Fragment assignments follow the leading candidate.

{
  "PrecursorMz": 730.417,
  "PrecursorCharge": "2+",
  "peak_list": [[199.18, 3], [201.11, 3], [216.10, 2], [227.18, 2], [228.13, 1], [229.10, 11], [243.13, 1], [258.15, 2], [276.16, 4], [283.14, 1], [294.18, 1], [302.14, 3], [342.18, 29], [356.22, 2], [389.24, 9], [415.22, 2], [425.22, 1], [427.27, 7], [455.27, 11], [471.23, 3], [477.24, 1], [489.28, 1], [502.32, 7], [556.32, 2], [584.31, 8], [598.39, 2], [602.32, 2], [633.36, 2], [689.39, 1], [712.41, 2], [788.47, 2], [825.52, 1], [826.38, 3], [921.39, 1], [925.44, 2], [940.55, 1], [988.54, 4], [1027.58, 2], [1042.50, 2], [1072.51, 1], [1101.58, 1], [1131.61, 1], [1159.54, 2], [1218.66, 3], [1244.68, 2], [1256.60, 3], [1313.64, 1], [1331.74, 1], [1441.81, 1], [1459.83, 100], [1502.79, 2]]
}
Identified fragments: 356.22 (y6-H2O 2+), 1027.58 (y9-NH3), 1101.58 (b10), 1131.61 (y10), 1218.66 (y11), 1331.74 (y12)
Peptide candidates:
1. KLSSESVIEQIVK: 55%
Measured neutral mass: 1458.819 Da

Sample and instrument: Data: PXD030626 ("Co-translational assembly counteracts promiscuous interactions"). organism=Saccharomyces cerevisiae. Conditions of this sample: material: affinity pull-down eluate. Digestion protease: trypsin. Mass spectrometer used: Orbitrap Fusion Lumos. The peak lists were processed by MaxQuant, which moves fragments of known charge to their 1+ m/z.